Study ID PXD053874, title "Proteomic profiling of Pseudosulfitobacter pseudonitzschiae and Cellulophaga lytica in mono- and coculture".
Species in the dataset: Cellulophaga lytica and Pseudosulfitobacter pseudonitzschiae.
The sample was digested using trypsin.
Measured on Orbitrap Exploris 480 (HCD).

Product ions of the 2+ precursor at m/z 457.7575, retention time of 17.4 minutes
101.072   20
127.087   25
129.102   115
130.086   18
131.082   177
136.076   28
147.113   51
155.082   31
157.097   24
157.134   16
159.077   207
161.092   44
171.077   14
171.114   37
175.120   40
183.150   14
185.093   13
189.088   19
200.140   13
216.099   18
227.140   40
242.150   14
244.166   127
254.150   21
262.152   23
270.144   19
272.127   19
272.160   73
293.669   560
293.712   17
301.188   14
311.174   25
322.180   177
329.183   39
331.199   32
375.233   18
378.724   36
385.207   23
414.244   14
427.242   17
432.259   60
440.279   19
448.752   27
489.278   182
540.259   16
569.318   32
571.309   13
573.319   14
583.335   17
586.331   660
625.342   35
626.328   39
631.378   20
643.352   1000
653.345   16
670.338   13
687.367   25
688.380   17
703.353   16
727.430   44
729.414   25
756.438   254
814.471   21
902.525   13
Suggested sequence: SALGPGGLSR (0.99)
PTMs: none | Elemental formula: C38H67N13O13 | Calculated monoisotopic mass: 913.4981 Da | Share of listed intensity explained: 81% | Bonds covered: 9 of 9 | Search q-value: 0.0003 | Protein: DNA-directed RNA polymerase subunit beta (rpoB, F0RA30) | Taxon: Cellulophaga lytica | Order not fixed by the main ion series: none
What each peak is: GP-CO internal at 127.09; a2+ at 131.08; GP internal at 155.08; b2+ at 159.08; LG internal at 171.11; y1+ at 175.12; ALG internal at 242.15; a3+ at 244.17; b3-H2O+ at 254.15; y2+ at 262.15; b3+ at 272.16; y6++ at 293.67; a4+ at 301.19; b4-H2O+ at 311.17; y7++ at 322.18; b4+ at 329.18; y3+ at 375.23; y8++ at 378.72; y9++ at 414.24; y4+ at 432.26; precursor-H2O++ at 448.75; y5+ at 489.28; y6+ at 586.33; y7-H2O+ at 625.34; y7-NH3+ at 626.33; y7+ at 643.35; y8+ at 756.44